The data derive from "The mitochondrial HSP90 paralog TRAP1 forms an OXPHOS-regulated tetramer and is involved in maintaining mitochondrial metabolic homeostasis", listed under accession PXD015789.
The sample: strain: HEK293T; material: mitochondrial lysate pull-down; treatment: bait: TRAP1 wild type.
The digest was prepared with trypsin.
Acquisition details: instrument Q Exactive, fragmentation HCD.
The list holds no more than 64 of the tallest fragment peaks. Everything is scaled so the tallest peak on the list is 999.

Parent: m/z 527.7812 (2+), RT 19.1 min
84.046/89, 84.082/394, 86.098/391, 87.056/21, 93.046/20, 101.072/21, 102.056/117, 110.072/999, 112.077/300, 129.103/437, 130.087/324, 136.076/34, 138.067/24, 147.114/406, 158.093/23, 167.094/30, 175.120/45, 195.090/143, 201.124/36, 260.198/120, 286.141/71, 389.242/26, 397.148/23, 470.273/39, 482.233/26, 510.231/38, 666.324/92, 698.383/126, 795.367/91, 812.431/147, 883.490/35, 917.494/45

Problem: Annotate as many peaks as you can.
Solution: imm E-H2O (84.046); imm K-NH3 (84.082); imm L/I (86.098); imm E (102.056); imm H (110.072); y1-H2O (129.103); y1-NH3 (130.087); y1 (147.114); a2 (167.094); b2 (195.090); internal SL (201.124); y2 (260.198); internal K[Formyl]E (286.141); y3 (389.242); b4 (397.148); b5 (510.231); b6 (666.324); b7 (795.367); y8 (917.494)

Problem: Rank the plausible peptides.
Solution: HGDSLK[Formyl]EIK - 90%